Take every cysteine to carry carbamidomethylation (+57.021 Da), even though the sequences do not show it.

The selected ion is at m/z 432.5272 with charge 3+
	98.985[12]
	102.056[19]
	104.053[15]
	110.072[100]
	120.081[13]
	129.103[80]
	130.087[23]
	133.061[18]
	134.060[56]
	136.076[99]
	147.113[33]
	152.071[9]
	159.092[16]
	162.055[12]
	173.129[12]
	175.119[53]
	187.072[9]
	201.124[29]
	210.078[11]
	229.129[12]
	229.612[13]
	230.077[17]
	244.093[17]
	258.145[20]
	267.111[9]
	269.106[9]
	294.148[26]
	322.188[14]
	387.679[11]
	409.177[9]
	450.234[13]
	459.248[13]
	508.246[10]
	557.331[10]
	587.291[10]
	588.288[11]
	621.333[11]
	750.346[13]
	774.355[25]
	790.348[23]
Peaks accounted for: no assignments
Possible sequences: none found
Measured neutral mass: 1294.560 Da

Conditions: The sample derives from Ursus arctos arctos. The sample: material: blood plasma (EDTA); extract: 50K MWCO filter permeate. Digestion enzyme: trypsin. The mass spectrometer used was Q Exactive HF, with HCD as the fragmentation method.